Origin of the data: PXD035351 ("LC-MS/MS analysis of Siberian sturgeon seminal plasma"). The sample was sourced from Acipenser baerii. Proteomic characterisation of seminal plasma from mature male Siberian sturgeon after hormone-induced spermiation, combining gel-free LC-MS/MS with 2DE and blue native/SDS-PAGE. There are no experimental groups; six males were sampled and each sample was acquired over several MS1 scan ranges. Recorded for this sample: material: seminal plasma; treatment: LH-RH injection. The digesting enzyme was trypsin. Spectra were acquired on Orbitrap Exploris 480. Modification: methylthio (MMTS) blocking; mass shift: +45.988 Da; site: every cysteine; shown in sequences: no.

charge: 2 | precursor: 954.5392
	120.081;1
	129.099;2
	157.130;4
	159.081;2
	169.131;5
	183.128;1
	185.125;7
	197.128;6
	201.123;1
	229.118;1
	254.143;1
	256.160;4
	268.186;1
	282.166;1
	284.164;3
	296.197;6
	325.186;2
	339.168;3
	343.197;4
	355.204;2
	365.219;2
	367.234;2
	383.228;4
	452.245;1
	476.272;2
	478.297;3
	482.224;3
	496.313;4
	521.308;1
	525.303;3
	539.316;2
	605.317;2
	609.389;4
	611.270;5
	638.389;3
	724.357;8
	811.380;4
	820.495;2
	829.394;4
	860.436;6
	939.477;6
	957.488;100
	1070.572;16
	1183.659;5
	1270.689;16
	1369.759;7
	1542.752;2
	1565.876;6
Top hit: ALASPVVSLLPPSAEELSK - 99%
Elemental formula: C86H146N20O28
Theoretical neutral mass: 1907.0615 Da
Matched intensity: 75%
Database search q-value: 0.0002
Precursor neutral mass: 1907.064 Da
Residues whose order the peaks leave open: A1-S4, P5-V6, P12-A14, E16-K19
Ions assigned: 197.128 (internal PV), 201.123 (internal SL), 296.197 (internal PVV), 325.186 (b4-H2O), 343.197 (b4), 383.228 (internal SPVV), 476.272 (y4), 482.224 (internal PPSAE), 496.313 (internal PVVSL), 521.308 (b6-H2O), 539.316 (b6), 605.317 (y5), 611.270 (internal PPSAEE), 638.389 (b7), 820.495 (b9-H2O), 860.436 (y8), 939.477 (y9-H2O), 957.488 (y9), 1070.572 (y10), 1183.659 (y11), 1270.689 (y12), 1369.759 (y13), 1565.876 (y15)